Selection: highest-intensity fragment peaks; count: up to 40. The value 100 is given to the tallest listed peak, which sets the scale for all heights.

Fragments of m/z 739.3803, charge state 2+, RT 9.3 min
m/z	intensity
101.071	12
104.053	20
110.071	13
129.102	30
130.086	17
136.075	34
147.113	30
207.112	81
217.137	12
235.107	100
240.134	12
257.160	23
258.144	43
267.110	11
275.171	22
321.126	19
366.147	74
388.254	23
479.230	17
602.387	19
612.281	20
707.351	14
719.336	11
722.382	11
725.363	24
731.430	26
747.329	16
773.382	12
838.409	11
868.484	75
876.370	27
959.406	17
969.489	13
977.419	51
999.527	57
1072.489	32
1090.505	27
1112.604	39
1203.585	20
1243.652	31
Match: AYMLMHETILQK
Est. probability: 0.99
Competing matches: n/a
Modified residues: none | Formula: C66H108N16O18S2 | Calculated monoisotopic mass: 1476.7469 Da | Precursor mass error: -0.6 ppm | Explained intensity: 87% | Bonds covered: 10 of 11 | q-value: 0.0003 | Neutral mass: 1476.746 Da | Order not shown by the fragments: A1-Y2
Annotated peaks: immonium Q at 101.071, immonium M at 104.053, immonium H at 110.071, y1-H2O at 129.102, y1-NH3 at 130.086, immonium Y at 136.075, y1 at 147.113, a2 at 207.112, b2 at 235.107, y2-H2O at 257.160, y2-NH3 at 258.144, internal HE at 267.110, y2 at 275.171, b3 at 366.147, y3 at 388.254, b4 at 479.230, y5 at 602.387, a6 at 719.336, y6 at 731.430, b6 at 747.329, y7 at 868.484, b7 at 876.370, b8-H2O at 959.406, b8 at 977.419, y8 at 999.527, b9-H2O at 1072.489, b9 at 1090.505, y9 at 1112.604, b10 at 1203.585, y10 at 1243.652

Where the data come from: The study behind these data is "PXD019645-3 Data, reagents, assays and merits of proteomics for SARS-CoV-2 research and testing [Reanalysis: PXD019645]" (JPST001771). The sample: material: cells. The protease here was trypsin. Spectra were acquired on Orbitrap Fusion Lumos.